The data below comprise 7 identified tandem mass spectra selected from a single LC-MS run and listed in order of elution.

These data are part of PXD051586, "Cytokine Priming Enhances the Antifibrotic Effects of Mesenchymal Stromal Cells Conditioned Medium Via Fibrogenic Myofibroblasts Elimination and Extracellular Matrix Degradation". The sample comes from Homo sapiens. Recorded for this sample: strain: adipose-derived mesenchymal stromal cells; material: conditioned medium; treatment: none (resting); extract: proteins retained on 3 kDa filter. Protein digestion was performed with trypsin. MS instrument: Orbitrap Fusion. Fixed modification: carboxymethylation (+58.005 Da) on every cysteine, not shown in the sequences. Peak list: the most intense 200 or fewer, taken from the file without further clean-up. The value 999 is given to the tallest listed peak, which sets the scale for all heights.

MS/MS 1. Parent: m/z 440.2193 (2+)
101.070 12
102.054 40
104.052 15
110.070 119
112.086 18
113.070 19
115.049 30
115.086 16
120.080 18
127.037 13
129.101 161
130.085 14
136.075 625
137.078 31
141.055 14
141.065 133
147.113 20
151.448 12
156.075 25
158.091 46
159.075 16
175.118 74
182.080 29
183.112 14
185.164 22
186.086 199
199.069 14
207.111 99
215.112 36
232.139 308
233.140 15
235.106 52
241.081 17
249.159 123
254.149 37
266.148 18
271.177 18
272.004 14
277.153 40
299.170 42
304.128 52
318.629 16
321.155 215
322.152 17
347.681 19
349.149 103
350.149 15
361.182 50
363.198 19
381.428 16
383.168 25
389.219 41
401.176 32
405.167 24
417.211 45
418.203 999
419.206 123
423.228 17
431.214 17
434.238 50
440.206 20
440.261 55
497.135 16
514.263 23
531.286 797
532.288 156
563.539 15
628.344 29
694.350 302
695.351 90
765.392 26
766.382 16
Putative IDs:
1. GGAYIGEGR	confident, 99%
Modified residues: none
Precursor mass error: -0.7 ppm
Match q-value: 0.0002
Species: Homo sapiens
Observed mass: 878.424 Da
Explained peaks:
  102.054 immonium E
  112.086 immonium R-17
  115.049 b(2)
  136.075 immonium Y
  137.078 immonium Y 13C
  158.091 a(3)
  175.118 y(1)
  186.086 b(3)
  207.111 internal AY-28
  215.112 y(2)-17
  232.139 y(2)
  233.140 y(2) 13C
  235.106 internal AY
  249.159 internal YI-28
  266.148 y(5)(2+)
  277.153 internal YI
  321.155 a(4)
  347.681 y(6)(2+)
  349.149 b(4)
  361.182 y(3)
  401.176 y(4)-17
  418.203 y(4)
  419.206 y(4) 13C
  431.214 prec-18(2+)
  514.263 y(5)-17
  531.286 y(5)
  532.288 y(5) 13C
  694.350 y(6)
  695.351 y(6) 13C
  765.392 y(7)

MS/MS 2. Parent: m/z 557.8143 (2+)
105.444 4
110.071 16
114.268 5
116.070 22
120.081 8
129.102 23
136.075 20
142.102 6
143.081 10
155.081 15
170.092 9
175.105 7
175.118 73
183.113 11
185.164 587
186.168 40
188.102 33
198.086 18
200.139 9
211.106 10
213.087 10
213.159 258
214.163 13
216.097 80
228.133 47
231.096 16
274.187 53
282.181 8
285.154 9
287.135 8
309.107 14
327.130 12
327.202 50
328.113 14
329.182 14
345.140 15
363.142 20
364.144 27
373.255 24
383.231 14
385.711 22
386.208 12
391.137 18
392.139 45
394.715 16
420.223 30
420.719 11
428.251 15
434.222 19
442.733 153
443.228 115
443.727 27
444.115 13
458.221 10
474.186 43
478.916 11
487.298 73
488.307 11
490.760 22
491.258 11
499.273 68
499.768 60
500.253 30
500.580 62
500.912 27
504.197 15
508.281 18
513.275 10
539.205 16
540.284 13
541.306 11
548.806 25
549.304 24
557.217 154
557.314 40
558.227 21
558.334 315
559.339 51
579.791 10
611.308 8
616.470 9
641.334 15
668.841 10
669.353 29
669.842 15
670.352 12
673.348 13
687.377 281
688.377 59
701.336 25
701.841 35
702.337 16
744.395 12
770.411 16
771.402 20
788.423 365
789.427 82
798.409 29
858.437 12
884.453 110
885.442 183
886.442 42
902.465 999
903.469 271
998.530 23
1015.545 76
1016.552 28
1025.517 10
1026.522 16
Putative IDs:
1. VLNTEANVVR	confident, 99%
Modified residues: none
Precursor mass error: -0.2 ppm
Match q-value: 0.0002
Species: Homo sapiens
Observed mass: 1113.614 Da
Explained peaks:
  175.118 y(1)
  185.164 a(2)
  186.168 a(2) 13C
  188.102 internal NT-28
  198.086 internal NT-18
  200.139 internal LN-28
  213.087 internal TE-18
  213.159 b(2)
  214.163 b(2) 13C
  216.097 internal NT
  228.133 internal LN
  231.096 internal TE
  274.187 y(2)
  285.154 internal ANV
  327.130 internal NTE-18
  327.202 b(3)
  329.182 internal LNT
  345.140 internal NTE
  373.255 y(3)
  385.711 y(7)-18(2+)
  386.208 y(7)-18(2+) 13C
  394.715 y(7)(2+)
  428.251 b(4)
  442.733 y(8)-18(2+)
  443.228 y(8)-17(2+)
  443.727 y(8)-17(2+) 13C
  458.221 internal LNTE
  487.298 y(4)
  499.273 y(9)-18(2+)
  499.768 y(9)-17(2+)
  508.281 y(9)(2+)
  541.306 y(5)-17
  548.806 prec-18(2+)
  549.304 prec-18(2+) 13C
  687.377 y(6)
  688.377 y(6) 13C
  770.411 y(7)-18
  771.402 y(7)-17
  788.423 y(7)
  789.427 y(7) 13C
  884.453 y(8)-18
  885.442 y(8)-17
  886.442 y(8)-17 13C
  902.465 y(8)
  903.469 y(8) 13C
  998.530 y(9)-17
  1015.545 y(9)
  1016.552 y(9) 13C

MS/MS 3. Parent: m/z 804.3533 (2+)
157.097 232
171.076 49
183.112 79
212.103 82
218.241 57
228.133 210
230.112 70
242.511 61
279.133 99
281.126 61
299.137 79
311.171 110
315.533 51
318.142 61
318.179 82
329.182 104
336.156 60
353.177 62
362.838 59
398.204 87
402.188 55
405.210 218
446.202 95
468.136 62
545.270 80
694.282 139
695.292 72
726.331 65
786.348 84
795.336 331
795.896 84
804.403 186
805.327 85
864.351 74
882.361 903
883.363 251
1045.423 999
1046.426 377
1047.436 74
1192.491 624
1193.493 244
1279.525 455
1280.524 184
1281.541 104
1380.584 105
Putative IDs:
1. VGATSFYSTCQSNGK	confident, 99%
Modified residues: only the fixed ones
Precursor mass error: -0.8 ppm
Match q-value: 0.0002
Species: Homo sapiens
Observed mass: 1606.692 Da
Explained peaks:
  157.097 b(2)
  212.103 internal GAT-18
  228.133 b(3)
  230.112 internal GAT
  311.171 b(4)-18
  318.142 internal TSF-18
  318.179 y(3)
  329.182 b(4)
  336.156 internal TSF
  398.204 b(5)-18
  405.210 y(4)
  545.270 b(6)-18
  694.282 y(6)
  795.336 y(7)
  864.351 y(8)-18
  882.361 y(8)
  883.363 y(8) 13C
  1045.423 y(9)
  1046.426 y(9) 13C
  1047.436 y(9) 13C2
  1192.491 y(10)
  1193.493 y(10) 13C
  1279.525 y(11)
  1280.524 y(11) 13C
  1380.584 y(12)

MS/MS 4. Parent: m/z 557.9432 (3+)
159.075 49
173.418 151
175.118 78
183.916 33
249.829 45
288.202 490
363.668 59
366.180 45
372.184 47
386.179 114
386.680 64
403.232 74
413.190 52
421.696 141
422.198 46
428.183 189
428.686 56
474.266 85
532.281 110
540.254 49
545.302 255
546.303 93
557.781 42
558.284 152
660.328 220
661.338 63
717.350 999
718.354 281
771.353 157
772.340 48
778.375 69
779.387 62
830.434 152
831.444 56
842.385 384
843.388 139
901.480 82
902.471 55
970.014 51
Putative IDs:
1. M[Oxidation]YKGFQALGDAADIR	confident, 99%
Modified residues: oxidation on M1
Precursor mass error: -0.5 ppm
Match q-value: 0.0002
Species: Homo sapiens
Observed mass: 1670.808 Da
Explained peaks:
  175.118 y(1)
  288.202 y(2)
  386.179 b(6)(2+)
  386.680 b(6)(2+) 13C
  403.232 y(3)
  421.696 b(7)(2+)
  422.198 b(7)(2+) 13C
  474.266 y(4)
  545.302 y(5)
  546.303 y(5) 13C
  660.328 y(6)
  717.350 y(7)
  718.354 y(7) 13C
  771.353 b(6)
  830.434 y(8)
  831.444 y(8) 13C
  842.385 b(7)
  843.388 b(7) 13C
  901.480 y(9)

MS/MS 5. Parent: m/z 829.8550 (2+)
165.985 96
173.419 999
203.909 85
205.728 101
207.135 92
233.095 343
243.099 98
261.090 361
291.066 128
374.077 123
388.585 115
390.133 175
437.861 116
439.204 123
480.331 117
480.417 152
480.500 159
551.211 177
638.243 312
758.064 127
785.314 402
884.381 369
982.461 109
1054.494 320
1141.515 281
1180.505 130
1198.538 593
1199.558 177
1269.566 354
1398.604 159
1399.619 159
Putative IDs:
1. VCEAGSGLVFSCQDK	confident, 99%
Modified residues: only the fixed ones
Precursor mass error: -0.6 ppm
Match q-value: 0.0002
Species: Homo sapiens
Observed mass: 1657.695 Da
Explained peaks:
  233.095 a(2)
  261.090 b(2)
  291.066 internal CE
  390.133 b(3)
  551.211 y(4)
  638.243 y(5)
  785.314 y(6)
  884.381 y(7)
  1054.494 y(9)
  1141.515 y(10)
  1198.538 y(11)
  1269.566 y(12)
  1398.604 y(13)
  1399.619 y(13) 13C

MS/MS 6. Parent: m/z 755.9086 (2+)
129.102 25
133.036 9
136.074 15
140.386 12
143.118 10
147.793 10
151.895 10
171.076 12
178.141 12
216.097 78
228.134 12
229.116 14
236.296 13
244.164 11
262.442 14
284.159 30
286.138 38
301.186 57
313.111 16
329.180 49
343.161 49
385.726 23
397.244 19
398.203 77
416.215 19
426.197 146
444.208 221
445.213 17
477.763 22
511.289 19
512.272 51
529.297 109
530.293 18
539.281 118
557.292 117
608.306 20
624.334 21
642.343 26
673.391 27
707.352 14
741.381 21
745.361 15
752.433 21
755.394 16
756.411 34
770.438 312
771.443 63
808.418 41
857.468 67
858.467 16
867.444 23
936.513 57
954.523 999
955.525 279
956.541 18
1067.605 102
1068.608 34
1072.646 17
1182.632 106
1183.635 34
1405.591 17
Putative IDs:
1. TGGLDLPSPPTGASLK	fairly confident, 90%
Modified residues: none
Precursor mass error: -0.8 ppm
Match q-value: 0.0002
Species: Homo sapiens
Observed mass: 1509.803 Da
Explained peaks:
  129.102 y(1)-18
  216.097 b(3)
  228.134 internal GGL
  229.116 internal LD
  286.138 internal GLD
  301.186 a(4)
  329.180 b(4)
  343.161 internal GGLD
  385.726 y(8)(2+)
  416.215 a(5)
  426.197 b(5)-18
  444.208 b(5)
  445.213 b(5) 13C
  477.763 y(10)(2+)
  529.297 a(6)
  539.281 b(6)-18
  557.292 b(6)
  673.391 y(7)
  741.381 b(8)
  752.433 y(8)-18
  770.438 y(8)
  771.443 y(8) 13C
  857.468 y(9)
  858.467 y(9) 13C
  936.513 y(10)-18
  954.523 y(10)
  955.525 y(10) 13C
  1067.605 y(11)
  1068.608 y(11) 13C
  1182.632 y(12)
  1183.635 y(12) 13C

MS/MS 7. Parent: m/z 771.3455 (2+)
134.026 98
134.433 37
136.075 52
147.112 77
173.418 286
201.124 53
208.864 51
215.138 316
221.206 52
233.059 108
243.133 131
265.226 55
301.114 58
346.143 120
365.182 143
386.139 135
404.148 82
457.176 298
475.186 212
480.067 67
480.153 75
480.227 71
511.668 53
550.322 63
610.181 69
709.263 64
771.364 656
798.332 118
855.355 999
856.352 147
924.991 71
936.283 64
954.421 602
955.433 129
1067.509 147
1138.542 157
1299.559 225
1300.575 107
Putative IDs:
1. EICALVGFCDEVK	confident, 99%
Modified residues: only the fixed ones
Precursor mass error: -1.6 ppm
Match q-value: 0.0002
Species: Homo sapiens
Observed mass: 1540.676 Da
Explained peaks:
  147.112 y(1)
  215.138 a(2)
  233.059 internal CA
  243.133 b(2)
  346.143 internal ICA
  386.139 b(3)-18
  404.148 b(3)
  457.176 b(4)-18
  475.186 b(4)
  798.332 y(6)
  855.355 y(7)
  856.352 y(7) 13C
  954.421 y(8)
  955.433 y(8) 13C
  1067.509 y(9)
  1138.542 y(10)
  1299.559 y(11)